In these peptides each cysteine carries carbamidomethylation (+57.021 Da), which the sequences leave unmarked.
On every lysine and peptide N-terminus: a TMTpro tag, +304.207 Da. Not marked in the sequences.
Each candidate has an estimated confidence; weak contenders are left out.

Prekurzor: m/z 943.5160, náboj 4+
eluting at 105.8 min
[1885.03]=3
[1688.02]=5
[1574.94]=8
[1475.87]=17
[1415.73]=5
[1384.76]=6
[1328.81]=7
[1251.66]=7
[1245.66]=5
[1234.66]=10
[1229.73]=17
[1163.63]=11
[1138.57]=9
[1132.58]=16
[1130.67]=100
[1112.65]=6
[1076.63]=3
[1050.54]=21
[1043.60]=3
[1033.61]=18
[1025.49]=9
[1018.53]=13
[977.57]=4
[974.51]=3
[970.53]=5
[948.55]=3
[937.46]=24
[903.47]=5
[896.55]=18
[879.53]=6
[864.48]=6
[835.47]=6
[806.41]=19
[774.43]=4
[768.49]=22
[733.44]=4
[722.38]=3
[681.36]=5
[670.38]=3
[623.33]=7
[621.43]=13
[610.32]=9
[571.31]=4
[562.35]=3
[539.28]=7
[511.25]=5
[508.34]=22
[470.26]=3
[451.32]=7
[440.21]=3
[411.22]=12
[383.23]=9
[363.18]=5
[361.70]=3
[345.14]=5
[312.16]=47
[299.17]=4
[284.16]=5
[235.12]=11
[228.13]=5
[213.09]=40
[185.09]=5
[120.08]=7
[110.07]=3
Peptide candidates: {"AM[Oxidation]QALLQIQQGLQTLQTEAPGLVPSLGSFGTPR": "60%", "something else": "40%"}
Neutral mass: 3770.035 Da
Marked peaks:
[1885.03]=3 n/a
[1688.02]=5 n/a
[1574.94]=8 n/a
[1475.87]=17 n/a
[1415.73]=5 n/a
[1384.76]=6 y14
[1328.81]=7 n/a
[1251.66]=7 n/a
[1245.66]=5 n/a
[1234.66]=10 n/a
[1229.73]=17 n/a
[1163.63]=11 y23^2+
[1138.57]=9 n/a
[1132.58]=16 n/a
[1130.67]=100 n/a
[1112.65]=6 n/a
[1076.63]=3 n/a
[1050.54]=21 n/a
[1043.60]=3 n/a
[1033.61]=18 n/a
[1025.49]=9 n/a
[1018.53]=13 y10
[977.57]=4 n/a
[974.51]=3 n/a
[970.53]=5 n/a
[948.55]=3 b6
[937.46]=24 n/a
[903.47]=5 y9-18
[896.55]=18 n/a
[879.53]=6 n/a
[864.48]=6 n/a
[835.47]=6 b5
[806.41]=19 n/a
[774.43]=4 n/a
[768.49]=22 n/a
[733.44]=4 n/a
[722.38]=3 b4
[681.36]=5 n/a
[670.38]=3 n/a
[623.33]=7 n/a
[621.43]=13 n/a
[610.32]=9 n/a
[571.31]=4 n/a
[562.35]=3 n/a
[539.28]=7 n/a
[511.25]=5 n/a
[508.34]=22 n/a
[470.26]=3 n/a
[451.32]=7 n/a
[440.21]=3 n/a
[411.22]=12 n/a
[383.23]=9 n/a
[363.18]=5 n/a
[361.70]=3 n/a
[345.14]=5 n/a
[312.16]=47 n/a
[299.17]=4 n/a
[284.16]=5 n/a
[235.12]=11 n/a
[228.13]=5 n/a
[213.09]=40 n/a
[185.09]=5 n/a
[120.08]=7 Imm-F
[110.07]=3 n/a

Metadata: The sample analysed here came from Rattus norvegicus. Sample conditions: material: hippocampus; time: young adult (8 weeks old at start); tmt mix: ethanol gavage and water gavage rats; fraction: 20. Digested with trypsin. Acquisition was done on Q Exactive HF.